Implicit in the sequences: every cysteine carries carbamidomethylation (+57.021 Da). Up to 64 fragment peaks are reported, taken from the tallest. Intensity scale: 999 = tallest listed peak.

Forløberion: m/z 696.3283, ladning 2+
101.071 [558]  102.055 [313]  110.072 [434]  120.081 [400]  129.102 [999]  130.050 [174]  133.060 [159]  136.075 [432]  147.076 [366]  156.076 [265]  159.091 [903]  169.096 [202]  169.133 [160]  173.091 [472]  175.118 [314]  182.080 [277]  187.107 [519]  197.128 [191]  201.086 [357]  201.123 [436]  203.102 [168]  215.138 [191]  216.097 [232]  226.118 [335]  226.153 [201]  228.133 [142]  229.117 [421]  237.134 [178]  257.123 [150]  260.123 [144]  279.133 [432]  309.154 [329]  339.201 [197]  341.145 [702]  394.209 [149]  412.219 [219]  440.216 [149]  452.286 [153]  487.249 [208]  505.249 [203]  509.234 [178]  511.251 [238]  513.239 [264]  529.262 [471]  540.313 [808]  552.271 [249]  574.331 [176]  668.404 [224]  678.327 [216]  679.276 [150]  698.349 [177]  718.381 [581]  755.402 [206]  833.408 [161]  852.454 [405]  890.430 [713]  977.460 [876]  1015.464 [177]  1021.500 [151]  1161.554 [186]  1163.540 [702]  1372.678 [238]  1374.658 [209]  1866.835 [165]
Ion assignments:
m/z 175.118: y(1) +R
m/z 574.331: y(5)
m/z 718.381: y(7) +GS
m/z 833.408: y(8) +D
m/z 890.430: y(9) +G
m/z 977.460: y(10) +S
m/z 1163.540: y(11) +W
m/z 229.117: b(2) +VE
m/z 201.123: a(2)
m/z 101.071: Imm-Q
m/z 102.055: Imm-E
m/z 159.091: Imm-W
Plausible peptides: {"VEWSGDGSGTLQR": "firm"}
Mods: none; Theoretical neutral mass: 1390.6477 Da; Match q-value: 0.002; From protein: Kinesin light chain 4 (Klc4, Q9DBS5); Protein positions: 539-551; Observed mass: 1390.642 Da

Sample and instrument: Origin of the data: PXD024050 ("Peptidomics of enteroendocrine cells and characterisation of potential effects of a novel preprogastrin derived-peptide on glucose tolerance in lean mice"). organism=Mus musculus. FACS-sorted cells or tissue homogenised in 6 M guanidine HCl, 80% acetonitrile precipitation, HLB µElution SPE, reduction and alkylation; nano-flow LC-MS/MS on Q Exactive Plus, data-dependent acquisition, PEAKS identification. Which protease was used? None; the peptides were measured undigested.